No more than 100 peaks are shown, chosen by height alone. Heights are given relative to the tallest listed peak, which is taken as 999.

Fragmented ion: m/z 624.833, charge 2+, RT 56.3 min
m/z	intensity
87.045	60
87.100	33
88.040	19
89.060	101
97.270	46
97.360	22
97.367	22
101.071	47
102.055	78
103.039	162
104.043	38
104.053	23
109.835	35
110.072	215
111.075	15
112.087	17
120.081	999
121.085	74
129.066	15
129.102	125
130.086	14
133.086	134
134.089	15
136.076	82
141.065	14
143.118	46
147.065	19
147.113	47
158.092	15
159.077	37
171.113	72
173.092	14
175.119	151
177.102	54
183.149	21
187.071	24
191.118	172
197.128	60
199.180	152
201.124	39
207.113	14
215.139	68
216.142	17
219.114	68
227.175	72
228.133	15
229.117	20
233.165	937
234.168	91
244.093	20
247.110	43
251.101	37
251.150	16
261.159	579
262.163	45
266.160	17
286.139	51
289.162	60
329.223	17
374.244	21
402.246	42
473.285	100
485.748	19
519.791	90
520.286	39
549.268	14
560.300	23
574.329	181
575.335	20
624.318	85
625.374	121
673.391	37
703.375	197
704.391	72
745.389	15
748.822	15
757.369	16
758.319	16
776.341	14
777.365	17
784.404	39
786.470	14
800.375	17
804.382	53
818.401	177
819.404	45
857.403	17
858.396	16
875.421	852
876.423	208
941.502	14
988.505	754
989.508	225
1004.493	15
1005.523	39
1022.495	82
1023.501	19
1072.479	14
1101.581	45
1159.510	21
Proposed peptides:
- FLLGDETAINR (confident, 99%)
Modified residues: none
Source protein: HemY domain protein (Pden_1995, A1B3J3)
Precursor neutral mass: 1247.651 Da
Peaks accounted for:
| m/z | ion |
|---|---|
| 120.081 | immonium F |
| 233.165 | a2 |
| 875.421 | y8 |
| 988.505 | y9 |
| 261.159 | b2 |
| 989.508 | y9 M+1 |
| 876.423 | y8 M+1 |
| 703.375 | y6 |
| 574.329 | y5 |
| 818.401 | y7 |
| 199.180 | internal LL-CO |
| 175.119 | y1 |
| 473.285 | y4 |
| 234.168 | a2 M+1 |
| 102.055 | immonium E |
| 121.085 | immonium F M+1 |
| 227.175 | internal LL |
| 171.113 | internal LG |
| 289.162 | y2 |
| 286.139 | internal LGD |
| 143.118 | internal LG-CO |
| 819.404 | y7 M+1 |
| 262.163 | b2 M+1 |
| 1101.581 | y10 |
| 402.246 | y3 |
| 374.244 | b3 |
| 575.335 | y5 M+1 |
| 485.748 | y9-H2O^2 |
| 88.040 | immonium D |
| 857.403 | y8-H2O |
| 112.087 | immonium R-NH3 |
| 228.133 | internal IN |
| 158.092 | y1-NH3 |
| 173.092 | internal TA |

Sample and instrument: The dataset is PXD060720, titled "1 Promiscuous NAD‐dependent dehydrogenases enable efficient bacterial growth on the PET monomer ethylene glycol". The sample comes from Paracoccus denitrificans SD1. Experimental condition: material: cells. Digestion: trypsin. The peptide ions were fragmented by HCD; the mass spectrometer was Orbitrap Exploris 480.